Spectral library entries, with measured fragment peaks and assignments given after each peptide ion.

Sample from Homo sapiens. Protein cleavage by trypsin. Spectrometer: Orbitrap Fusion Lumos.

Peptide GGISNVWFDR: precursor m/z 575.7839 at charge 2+
120.080[232] imm(F)
129.102[157]
136.075[210]
147.112[109]
159.092[69] imm(W)
175.118[379] y1
200.139[137] a3
201.123[106] internal-IS
202.082[140] internal-SN
228.134[139] b3
249.159[257]
260.196[111]
277.154[89]
281.087[81]
290.146[87] y2
299.135[111]
315.166[118] b4
317.145[241]
346.183[96]
357.214[73]
366.176[70]
374.239[159]
394.171[94]
402.234[77]
430.229[102]
437.214[278] y3
445.252[86]
446.241[98]
558.324[72]
623.293[999] y4
630.357[72]
631.357[79]
649.342[211]
722.361[377] y5
759.400[93]
760.402[165]
836.404[422] y6
872.480[151]
873.484[395]
923.435[935] y7
Probability: 99%

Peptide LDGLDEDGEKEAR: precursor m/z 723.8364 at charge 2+
143.117[137]
175.118[177] y1
183.112[71]
201.123[129] a2
229.118[239] b2
245.074[78] internal-DE
246.155[310] y2
272.171[136]
286.139[622] b3
337.187[69]
353.217[131]
371.229[157]
375.197[125] y3
401.168[98] internal-DGLD
467.217[90] y8²⁺
503.292[166] y4
508.284[116]
514.248[65] b5
524.729[124] y9²⁺
527.782[87]
530.207[68]
609.782[418] y11²⁺
623.319[150]
632.337[68] y5
667.295[237] y12²⁺
689.355[482] y6
705.306[106]
706.294[232]
714.835[85] precursor-H2O²⁺
715.335[97] precursor-H2O²⁺+i
716.316[68]
804.383[417] y7
909.452[126]
915.416[89] y8-H2O
933.424[453] y8
1030.435[64] y9-H2O
1031.433[70] y9-NH3
1048.451[999] y9
1218.555[188] y11
1333.587[135] y12
Probability: 99%

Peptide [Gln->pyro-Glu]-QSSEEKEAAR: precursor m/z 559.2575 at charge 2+
107.412[197]
110.070[165]
116.939[196]
129.102[931]
131.794[203]
175.118[499] y1
227.728[237]
271.549[244]
317.193[627] y3
446.234[999] y4
460.228[282] y8²⁺
550.249[327] precursor-H2O²⁺
574.327[545] y5
703.375[422] y6
833.191[307]
Probability: 99%

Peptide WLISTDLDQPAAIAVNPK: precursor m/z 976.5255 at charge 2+
159.091[121] imm(W)
200.143[88]
201.122[82] internal-IS
226.154[58] y2-H2O
227.153[50]
244.165[242] y2
255.149[259]
272.175[942] a2
283.144[81]
300.170[999] b2
304.113[87] internal-STD
341.182[100] y3-NH3
353.220[62] internal-PAAI
358.208[302] y3
368.233[61]
399.189[60]
413.254[84] b3
417.196[124] internal-ISTD
424.255[114] internal-PAAIA
457.278[110] y4
523.323[80] internal-PAAIAV
528.314[365] y5
530.285[57]
532.224[56]
637.367[77]
641.398[141] y6
645.311[61]
660.285[65]
712.437[87] y7
783.472[61] y8
880.522[758] y9
991.556[177] y10-NH3
1008.580[212] y10
1123.608[324] y11
1236.691[198] y12
1351.720[205] y13
1452.750[135]
1453.781[80]
1539.798[398] y15
1652.874[150] y16
Probability: 99%

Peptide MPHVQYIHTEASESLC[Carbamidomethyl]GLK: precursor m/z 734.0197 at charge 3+
167.081[129]
175.118[201]
178.217[209]
186.122[502]
209.138[196]
214.117[460]
235.117[218]
237.133[306]
313.186[692]
366.157[192] b3
389.702[165]
477.252[164] y4
527.260[130]
528.255[142] internal-HVQY
641.335[266]
652.328[222]
652.654[179]
657.988[394] y17³⁺
658.321[534] y17³⁺+i
677.359[207] y6
684.332[132]
690.677[153]
724.859[185]
728.338[187] precursor-NH3³⁺
756.344[130] b6
869.434[173] b7
893.439[312] y8
917.957[201] y16²⁺
947.479[216]
948.479[274]
964.469[404] y9
986.474[191] y17²⁺
1012.537[183]
1042.536[999]
1093.514[317] y10
1155.612[244]
1194.558[532] y11
1197.603[155]
1254.679[342]
1331.615[182] y12
Probability: 99%